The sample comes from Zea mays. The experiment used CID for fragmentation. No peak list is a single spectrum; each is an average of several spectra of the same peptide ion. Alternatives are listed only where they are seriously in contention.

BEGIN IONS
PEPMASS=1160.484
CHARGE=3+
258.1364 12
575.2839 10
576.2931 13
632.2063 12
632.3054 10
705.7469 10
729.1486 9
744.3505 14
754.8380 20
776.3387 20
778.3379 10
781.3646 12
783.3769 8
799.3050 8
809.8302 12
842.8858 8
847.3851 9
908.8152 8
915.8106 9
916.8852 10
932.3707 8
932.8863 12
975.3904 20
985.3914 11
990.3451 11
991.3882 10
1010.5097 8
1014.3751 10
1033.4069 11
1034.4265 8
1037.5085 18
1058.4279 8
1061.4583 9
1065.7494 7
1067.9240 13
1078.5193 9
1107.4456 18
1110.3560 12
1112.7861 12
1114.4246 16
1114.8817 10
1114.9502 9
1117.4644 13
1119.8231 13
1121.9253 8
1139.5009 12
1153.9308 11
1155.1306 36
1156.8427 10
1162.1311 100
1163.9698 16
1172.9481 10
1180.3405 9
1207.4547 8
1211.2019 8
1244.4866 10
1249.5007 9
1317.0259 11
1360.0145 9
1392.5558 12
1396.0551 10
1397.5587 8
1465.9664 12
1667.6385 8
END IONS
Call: GSPPVHGEENEDVDADDVSDYNYQASGNQDQK [90%]
Mods: none
Calculated monoisotopic mass: 3478.4305 Da
Bond coverage: 8 of 31
Order not shown by the fragments: G1-H6, E9-S19, D20-Y21, N22-Q24, G27-K32
Annotated peaks: 776.3387 [y7+]; 847.3851 [y8+]; 1360.0145 [y24++]; 575.2839 [b6+]; 632.3054 [b7+]; 975.3904 [b19++]; 1114.4246 [b21++]; 1317.0259 [b24++]; 1396.0551 [b26++]; 258.1364 [y2-NH3+]; 1397.5587 [y12-H2O+]; 1058.4279 [y19-NH3++]; 1107.4456 [y20-H2O++]; 1244.4866 [b23-NH3++]